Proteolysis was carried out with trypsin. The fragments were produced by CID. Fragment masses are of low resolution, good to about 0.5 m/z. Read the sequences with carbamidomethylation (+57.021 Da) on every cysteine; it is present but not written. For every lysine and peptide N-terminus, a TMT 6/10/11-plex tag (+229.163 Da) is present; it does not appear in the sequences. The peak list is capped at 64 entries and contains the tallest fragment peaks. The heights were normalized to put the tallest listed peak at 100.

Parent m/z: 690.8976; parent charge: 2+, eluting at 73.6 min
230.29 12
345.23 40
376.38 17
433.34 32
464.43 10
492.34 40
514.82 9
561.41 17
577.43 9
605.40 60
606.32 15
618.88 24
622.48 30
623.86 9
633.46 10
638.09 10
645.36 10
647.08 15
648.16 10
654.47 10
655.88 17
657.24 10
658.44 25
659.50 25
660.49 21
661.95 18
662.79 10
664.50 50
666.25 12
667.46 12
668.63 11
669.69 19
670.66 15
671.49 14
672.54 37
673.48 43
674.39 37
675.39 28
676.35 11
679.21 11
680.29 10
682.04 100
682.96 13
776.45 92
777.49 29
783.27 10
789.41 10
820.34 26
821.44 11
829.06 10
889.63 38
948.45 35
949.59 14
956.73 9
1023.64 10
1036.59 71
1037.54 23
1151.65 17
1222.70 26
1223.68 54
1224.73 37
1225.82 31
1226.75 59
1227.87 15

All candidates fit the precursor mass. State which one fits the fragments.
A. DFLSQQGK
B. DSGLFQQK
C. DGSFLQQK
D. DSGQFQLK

Final answer: A, DFLSQQGK. b and y ions matched to peaks: 11 for A, 4 for B, 3 for C and 4 for D.

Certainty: confident, 99%
Marked peaks: 345.23 = b1, 376.38 = y1, 433.34 = y2, 464.43 = a2, 492.34 = b2, 561.41 = y3, 577.43 = a3, 605.40 = b3, 606.32 = b3+i, 682.04 = parent-18^2, 776.45 = y5, 777.49 = y5+i, 820.34 = b5, 821.44 = b5+i, 889.63 = y6, 948.45 = b6, 949.59 = b6+i, 1036.59 = y7, 1037.54 = y7+i